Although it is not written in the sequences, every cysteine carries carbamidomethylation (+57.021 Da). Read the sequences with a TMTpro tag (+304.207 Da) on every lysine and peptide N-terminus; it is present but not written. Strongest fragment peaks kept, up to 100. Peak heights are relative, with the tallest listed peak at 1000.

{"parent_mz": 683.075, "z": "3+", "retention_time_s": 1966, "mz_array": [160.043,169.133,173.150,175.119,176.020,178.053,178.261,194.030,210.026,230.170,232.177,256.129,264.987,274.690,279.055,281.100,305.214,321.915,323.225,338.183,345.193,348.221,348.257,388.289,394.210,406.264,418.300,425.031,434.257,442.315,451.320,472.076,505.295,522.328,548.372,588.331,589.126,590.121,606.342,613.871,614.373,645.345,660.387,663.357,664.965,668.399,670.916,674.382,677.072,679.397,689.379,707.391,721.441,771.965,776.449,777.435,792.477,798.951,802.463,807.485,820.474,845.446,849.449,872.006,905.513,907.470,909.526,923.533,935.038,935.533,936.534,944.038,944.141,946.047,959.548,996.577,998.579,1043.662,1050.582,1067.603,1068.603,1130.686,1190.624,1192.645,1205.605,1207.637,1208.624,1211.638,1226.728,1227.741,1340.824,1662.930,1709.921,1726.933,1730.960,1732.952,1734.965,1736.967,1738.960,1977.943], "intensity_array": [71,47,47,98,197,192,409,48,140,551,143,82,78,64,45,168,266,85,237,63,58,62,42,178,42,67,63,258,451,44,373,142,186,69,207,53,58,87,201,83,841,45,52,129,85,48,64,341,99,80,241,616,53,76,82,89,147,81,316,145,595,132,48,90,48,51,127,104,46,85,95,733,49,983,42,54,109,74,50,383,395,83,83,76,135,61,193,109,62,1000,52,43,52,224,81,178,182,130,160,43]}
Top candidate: EATTIPSCKK
How sure: 99%
PTMs: only the fixed ones | Chemical formula: C71[13C]21H158N16[15N]6O26S | Calculated monoisotopic mass: 2046.1965 Da | Protein match: Nascent polypeptide-associated complex subunit alpha, muscle-specific form (Naca, P70670) | Position in protein: 1671-1680
Peak assignments:
1227.741 → y5
614.373 → y5^2+
707.391 → b4
820.474 → b5
434.257 → b1
451.320 → y1
802.463 → b5-H2O
305.214 → intact tag
689.379 → b4-H2O
606.342 → b3
505.295 → b2
792.477 → a5
807.485 → y9^2+
677.072 → prec-H2O^3+
1130.686 → y4
798.951 → b9^2+
679.397 → a4
771.965 → y8^2+
1043.662 → y3
522.328 → y3^2+
406.264 → a1
670.916 → y6^2+
588.331 → b3-H2O
721.441 → y7^2+
1340.824 → y6
442.315 → y2^2+

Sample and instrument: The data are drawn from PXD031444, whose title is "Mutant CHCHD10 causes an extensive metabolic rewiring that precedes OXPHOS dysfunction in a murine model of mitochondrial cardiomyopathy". The sample is from Mus musculus. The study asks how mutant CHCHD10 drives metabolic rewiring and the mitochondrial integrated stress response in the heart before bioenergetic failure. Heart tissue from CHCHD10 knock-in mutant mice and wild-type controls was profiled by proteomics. Recorded for this sample: material: heart. Protease: trypsin. Instrument = Orbitrap Fusion Lumos; fragmentation = HCD.